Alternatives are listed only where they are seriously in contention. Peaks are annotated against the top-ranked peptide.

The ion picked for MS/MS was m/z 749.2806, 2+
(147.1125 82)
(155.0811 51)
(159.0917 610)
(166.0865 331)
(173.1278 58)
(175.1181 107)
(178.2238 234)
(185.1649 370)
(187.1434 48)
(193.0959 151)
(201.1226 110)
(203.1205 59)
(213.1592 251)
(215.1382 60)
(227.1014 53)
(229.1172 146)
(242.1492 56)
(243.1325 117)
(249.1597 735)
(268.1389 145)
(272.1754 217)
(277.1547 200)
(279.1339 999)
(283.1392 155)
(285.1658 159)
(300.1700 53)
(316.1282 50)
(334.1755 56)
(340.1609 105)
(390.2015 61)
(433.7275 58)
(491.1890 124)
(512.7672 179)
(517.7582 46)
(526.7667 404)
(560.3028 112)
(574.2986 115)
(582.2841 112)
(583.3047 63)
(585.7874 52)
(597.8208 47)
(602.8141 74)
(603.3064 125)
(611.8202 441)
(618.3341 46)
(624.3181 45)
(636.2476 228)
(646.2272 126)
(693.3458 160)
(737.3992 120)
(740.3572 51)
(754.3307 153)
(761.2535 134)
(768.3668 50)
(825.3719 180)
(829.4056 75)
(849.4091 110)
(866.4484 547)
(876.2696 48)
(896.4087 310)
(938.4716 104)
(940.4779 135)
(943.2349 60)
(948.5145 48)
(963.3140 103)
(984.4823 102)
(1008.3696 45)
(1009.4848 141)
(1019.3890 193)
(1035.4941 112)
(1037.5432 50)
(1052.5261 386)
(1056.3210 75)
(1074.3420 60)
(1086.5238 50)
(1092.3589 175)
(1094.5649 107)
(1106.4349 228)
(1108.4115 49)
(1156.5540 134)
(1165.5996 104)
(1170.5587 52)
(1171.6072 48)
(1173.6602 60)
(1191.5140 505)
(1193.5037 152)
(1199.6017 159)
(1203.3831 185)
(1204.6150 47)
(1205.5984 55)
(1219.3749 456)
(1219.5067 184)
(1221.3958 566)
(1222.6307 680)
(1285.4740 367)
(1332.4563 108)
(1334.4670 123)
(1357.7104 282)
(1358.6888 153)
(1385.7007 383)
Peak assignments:
mz,ion
166.0865,y1
646.2272,y5
761.2535,y6
876.2696,y7
963.3140,y8
1092.3589,y9
1221.3958,y10
1334.4670,y11
277.1547,b2
1219.3749,b10
1332.4563,b11
1074.3420,y9-H2O
1203.3831,y10-H2O
249.1597,a2
Possible sequences:
1. YLEESDDDDDLF with a sodium ion in place of a proton (+21.982 Da) (unlocalised) (0.90)
Organism: Mus musculus
Neutral mass: 1496.547 Da

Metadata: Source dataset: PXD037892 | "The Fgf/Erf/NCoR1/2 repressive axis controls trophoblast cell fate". Sample organism: Mus musculus. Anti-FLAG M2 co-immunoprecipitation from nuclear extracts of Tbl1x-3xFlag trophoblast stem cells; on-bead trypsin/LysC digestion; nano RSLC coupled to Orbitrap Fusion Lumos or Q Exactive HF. Digestion: trypsin. For these spectra the fragmentation method was HCD.